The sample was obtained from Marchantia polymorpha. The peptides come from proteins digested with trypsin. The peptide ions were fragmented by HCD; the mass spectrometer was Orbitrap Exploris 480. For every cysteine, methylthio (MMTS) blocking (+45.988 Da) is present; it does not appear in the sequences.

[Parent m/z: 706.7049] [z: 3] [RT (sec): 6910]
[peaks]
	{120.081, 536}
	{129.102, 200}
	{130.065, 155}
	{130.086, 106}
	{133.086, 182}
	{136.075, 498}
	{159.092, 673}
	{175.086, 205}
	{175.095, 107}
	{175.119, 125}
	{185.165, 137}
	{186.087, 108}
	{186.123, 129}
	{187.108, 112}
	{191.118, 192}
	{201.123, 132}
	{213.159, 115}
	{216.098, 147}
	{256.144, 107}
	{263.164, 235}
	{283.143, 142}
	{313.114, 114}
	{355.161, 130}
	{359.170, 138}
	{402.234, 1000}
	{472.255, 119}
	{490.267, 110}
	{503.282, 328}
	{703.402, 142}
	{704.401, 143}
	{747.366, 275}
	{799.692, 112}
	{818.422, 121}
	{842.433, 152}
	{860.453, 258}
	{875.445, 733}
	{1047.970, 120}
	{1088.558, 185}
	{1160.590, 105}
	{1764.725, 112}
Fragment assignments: Imm-F (120.081), y1-H2O (129.102), y1-NH3 (130.086), internal IV-CO (185.165), internal AN (186.087), a2 (191.118), internal TV (201.123), internal IV (213.159), b4-H2O (359.170), y4 (402.234), b5-H2O (472.255), b5 (490.267), y5 (503.282), y7 (703.402), b7 (747.366), y8 (818.422), b8-H2O (842.433), b8 (860.453), y9 (875.445), y11 (1088.558)
Peptide call: FAGTIEQIVANVGDTVTPGTK
Probability: 90%
Also possible: nothing close
Modified residues: none
Precursor error: -3.6 ppm
Explained intensity: 58%
Cleavages seen: 9 of 20
Neutral mass: 2117.093 Da
Cleavage: one end was not made by the enzyme
Residues whose order the peaks leave open: F1-I5, E6-Q7, V9-A10, N11-V12, T15-V16, P18-K21